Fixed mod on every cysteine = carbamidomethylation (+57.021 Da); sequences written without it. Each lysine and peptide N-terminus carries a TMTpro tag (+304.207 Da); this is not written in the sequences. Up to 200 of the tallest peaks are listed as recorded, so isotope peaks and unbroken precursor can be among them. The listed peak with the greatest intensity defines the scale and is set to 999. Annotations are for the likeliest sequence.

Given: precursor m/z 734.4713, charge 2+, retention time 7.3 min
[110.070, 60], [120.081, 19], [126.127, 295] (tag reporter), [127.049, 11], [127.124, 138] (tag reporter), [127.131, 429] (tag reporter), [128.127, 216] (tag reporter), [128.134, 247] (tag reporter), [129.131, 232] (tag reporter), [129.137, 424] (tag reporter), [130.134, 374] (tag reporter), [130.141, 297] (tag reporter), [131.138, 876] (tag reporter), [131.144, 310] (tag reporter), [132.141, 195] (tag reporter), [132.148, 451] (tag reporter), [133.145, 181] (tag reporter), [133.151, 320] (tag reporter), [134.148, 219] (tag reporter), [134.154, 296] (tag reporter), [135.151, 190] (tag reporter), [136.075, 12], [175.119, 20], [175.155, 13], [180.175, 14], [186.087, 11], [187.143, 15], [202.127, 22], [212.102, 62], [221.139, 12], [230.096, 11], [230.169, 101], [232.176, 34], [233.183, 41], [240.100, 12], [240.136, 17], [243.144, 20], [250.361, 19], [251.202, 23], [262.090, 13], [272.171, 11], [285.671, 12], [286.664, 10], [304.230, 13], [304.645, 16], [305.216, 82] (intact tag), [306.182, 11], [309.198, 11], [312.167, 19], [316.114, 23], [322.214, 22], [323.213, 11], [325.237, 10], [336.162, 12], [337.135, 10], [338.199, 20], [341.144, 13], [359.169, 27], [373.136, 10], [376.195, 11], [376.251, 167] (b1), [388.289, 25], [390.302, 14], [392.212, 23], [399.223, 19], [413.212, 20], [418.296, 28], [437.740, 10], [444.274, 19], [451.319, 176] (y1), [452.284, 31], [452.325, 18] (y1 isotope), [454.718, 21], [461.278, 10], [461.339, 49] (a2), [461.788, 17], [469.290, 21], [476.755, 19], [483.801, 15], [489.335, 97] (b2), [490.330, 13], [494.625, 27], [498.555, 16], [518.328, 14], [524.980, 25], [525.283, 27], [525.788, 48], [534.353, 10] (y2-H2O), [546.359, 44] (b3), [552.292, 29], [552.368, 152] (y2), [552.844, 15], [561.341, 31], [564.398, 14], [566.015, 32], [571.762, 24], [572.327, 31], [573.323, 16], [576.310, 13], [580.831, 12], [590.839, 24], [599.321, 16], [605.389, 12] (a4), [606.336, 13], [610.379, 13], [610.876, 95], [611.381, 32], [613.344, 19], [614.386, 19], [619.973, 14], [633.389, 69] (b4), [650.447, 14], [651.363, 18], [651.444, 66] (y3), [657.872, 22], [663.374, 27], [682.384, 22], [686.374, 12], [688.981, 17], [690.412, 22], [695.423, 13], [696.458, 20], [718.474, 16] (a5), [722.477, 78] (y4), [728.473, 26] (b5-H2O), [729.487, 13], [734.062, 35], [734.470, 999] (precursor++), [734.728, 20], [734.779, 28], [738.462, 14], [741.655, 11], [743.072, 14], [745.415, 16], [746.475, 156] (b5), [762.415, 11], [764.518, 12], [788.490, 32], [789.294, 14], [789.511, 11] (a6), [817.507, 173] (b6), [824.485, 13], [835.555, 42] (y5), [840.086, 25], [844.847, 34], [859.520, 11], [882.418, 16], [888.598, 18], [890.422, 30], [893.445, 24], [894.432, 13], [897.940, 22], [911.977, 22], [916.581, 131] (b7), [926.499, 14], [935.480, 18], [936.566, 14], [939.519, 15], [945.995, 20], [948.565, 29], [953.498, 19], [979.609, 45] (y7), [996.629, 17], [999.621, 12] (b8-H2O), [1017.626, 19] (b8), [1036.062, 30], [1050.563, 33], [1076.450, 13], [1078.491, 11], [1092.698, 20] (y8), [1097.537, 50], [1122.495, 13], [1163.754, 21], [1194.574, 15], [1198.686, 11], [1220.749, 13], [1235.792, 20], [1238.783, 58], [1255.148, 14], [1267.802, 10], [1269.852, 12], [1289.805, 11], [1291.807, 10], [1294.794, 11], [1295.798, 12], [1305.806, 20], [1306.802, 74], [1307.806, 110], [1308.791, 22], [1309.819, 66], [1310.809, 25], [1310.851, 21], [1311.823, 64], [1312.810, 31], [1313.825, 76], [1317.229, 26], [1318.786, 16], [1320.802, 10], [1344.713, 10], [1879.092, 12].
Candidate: ALGSLAVTK
ID confidence: almost certain, 99%
Mass error: -2.5 ppm
Matched intensity: 71%
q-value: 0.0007
Species: Homo sapiens
Specificity: one end was not made by the enzyme
Order not shown by the fragments: none

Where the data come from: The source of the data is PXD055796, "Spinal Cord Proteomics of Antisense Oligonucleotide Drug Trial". The biological source of the sample is Homo sapiens. Enzymatic digestion was performed using trypsin. Fragment spectra were generated by HCD and measured on Orbitrap Astral.